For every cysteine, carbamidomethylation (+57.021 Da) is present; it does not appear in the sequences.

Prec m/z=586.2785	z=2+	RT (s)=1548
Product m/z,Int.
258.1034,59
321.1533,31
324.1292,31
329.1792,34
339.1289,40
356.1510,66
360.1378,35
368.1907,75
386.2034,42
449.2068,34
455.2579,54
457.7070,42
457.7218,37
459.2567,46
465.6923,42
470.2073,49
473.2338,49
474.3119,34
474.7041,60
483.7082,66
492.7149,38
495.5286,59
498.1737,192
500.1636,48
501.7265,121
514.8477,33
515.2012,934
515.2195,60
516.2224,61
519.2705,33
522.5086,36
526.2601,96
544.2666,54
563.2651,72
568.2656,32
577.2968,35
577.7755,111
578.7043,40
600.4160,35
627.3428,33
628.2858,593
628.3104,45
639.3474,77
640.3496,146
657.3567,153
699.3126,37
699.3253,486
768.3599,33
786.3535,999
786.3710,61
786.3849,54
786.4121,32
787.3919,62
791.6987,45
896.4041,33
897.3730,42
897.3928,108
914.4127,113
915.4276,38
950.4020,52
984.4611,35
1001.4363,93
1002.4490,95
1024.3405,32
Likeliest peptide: GLSQSALPY(ph)R
Probability: 0.99
Elemental formula: C48H79N14O18P; Theoretical neutral mass: 1170.5434 Da; Mass error: -0.8 ppm; Intensity explained: 65%; Order not shown by the fragments: G1-L2, P8-R10
Annotation: 515.2012 = y3, 628.2858 = y4, 699.3253 = y5, 786.3535 = y6, 914.4127 = y7, 457.7070 = y7++, 1001.4363 = y8, 386.2034 = b4, 473.2338 = b5, 544.2666 = b6, 657.3567 = b7, 498.1737 = y3-NH3, 896.4041 = y7-H2O, 897.3928 = y7-NH3, 492.7149 = y8-NH3++, 368.1907 = b4-H2O, 526.2601 = b6-H2O, 639.3474 = b7-H2O, 329.1792 = int(LSQ)

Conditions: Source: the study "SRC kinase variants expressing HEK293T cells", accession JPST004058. The biological source of the sample is Homo sapiens. Peptides were generated by digestion with trypsin.